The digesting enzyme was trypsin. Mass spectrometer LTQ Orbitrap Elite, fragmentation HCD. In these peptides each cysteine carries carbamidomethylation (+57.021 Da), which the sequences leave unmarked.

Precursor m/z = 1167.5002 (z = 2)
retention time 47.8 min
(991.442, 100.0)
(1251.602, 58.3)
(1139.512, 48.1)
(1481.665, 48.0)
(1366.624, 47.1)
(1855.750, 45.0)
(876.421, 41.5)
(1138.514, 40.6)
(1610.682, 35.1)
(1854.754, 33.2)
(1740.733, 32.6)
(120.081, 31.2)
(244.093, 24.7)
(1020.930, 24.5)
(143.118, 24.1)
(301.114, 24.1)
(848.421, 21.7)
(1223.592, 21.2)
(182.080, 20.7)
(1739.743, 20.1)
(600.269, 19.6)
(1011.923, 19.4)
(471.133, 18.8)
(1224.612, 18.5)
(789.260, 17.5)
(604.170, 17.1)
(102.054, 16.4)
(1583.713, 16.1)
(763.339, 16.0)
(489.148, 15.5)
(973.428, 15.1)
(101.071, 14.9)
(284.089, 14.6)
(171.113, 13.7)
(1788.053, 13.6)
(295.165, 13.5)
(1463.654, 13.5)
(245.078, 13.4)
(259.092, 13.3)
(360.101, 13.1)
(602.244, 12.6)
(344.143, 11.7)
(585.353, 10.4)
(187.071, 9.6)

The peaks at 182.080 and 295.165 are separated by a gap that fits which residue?
Difference 113.085, in line with leucine or isoleucine (L/I) (residue mass 113.084).

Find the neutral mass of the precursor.
Evaluating 2 × (m/z − 1.00728) gives 2332.986 Da.

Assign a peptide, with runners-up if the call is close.
EAQRDYLDFLDDEEDQGIY
Est. probability: 99%
Close rivals: -

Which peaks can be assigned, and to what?
182.08	y1
295.17	y2
600.27	b5
763.34	b6
876.42	b7
991.44	b8
1138.51	b9
1251.60	b10
1366.62	b11
1481.67	b12
1610.68	b13
1739.74	b14
1854.75	b15
973.43	b8-H2O
1463.65	b12-H2O
1011.92	b17-NH3^2
102.05	a1
848.42	a7
143.12	internal GI-CO
171.11	internal GI
244.09	internal DQ
245.08	internal DE
259.09	internal EE
301.11	internal DQG
344.14	internal LDD
360.10	internal DDE
489.15	internal DDEE
101.07	immonium Q
120.08	immonium F
1139.51	b9 13C
1740.73	b14 13C
1855.75	b15 13C

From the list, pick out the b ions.
b5, b6, b7, b8, b9, b10, b11, b12, b13, b14 and b15.

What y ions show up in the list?
y1 and y2.

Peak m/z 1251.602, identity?
m/z 1251.602 is assigned as b10, that is, the first 10 residues (EAQRDYLDFL), charge 1+.